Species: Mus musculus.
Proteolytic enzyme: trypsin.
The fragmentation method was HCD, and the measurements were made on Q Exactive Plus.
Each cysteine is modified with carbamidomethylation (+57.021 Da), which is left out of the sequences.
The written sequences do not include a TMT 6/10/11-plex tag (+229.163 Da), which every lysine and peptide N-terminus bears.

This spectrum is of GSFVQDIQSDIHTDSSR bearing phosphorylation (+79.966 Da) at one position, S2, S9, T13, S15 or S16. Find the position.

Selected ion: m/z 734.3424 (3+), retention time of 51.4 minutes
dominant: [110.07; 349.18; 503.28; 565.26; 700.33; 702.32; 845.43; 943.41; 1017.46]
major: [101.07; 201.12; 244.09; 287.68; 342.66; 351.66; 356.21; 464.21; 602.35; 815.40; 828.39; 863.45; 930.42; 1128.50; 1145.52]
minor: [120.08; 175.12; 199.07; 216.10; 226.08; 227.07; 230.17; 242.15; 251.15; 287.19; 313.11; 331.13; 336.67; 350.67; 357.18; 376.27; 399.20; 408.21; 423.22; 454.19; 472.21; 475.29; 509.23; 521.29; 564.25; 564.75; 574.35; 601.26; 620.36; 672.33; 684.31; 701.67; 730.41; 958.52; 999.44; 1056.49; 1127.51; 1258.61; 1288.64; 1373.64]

It is on S2, making the peptide GS[+79.9663]FVQDIQSDIHTDSSR. On the basis of b4 at 700.33, b6 at 943.41 and y9 at 1017.46, the site that fits is S2, not S9. Looking at y5 at 565.26, y6 at 702.32 and b6 at 943.41, the match is with S2, not with T13. The observation of y5 at 565.26, y6 at 702.32 and b6 at 943.41 is consistent with S2 and inconsistent with S15.

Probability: 99%
Annotation:
- 101.07: Q immonium
- 110.07: H immonium
- 120.08: F immonium
- 175.12: y1
- 216.10: QS internal
- 230.17: tag ion
- 242.15: IQ internal
- 244.09: QD internal
- 251.15: IH internal
- 287.19: b1
- 313.11: QSD-H2O internal
- 331.13: QSD internal
- 342.66: y6-H2O 2+
- 349.18: y3
- 351.66: y6 2+
- 356.21: b2-H3PO4
- 357.18: QDI internal
- 399.20: y7-H2O 2+
- 408.21: y7 2+
- 454.19: b2
- 464.21: y4
- 503.28: b3-H3PO4
- 509.23: y9 2+
- 564.25: y10-H2O 2+
- 564.75: y10-NH3 2+
- 565.26: y5
- 601.26: b3
- 602.35: b4-H3PO4
- 672.33: a4
- 684.31: y6-H2O
- 700.33: b4
- 701.67: parent-H3PO4 3+
- 702.32: y6
- 730.41: b5-H3PO4
- 815.40: y7
- 828.39: b5
- 845.43: b6-H3PO4
- 930.42: y8
- 943.41: b6
- 958.52: b7-H3PO4
- 999.44: y9-H2O
- 1017.46: y9
- 1056.49: b7
- 1127.51: y10-H2O
- 1128.50: y10-NH3
- 1145.52: y10
- 1258.61: y11
- 1288.64: b10-H3PO4
- 1373.64: y12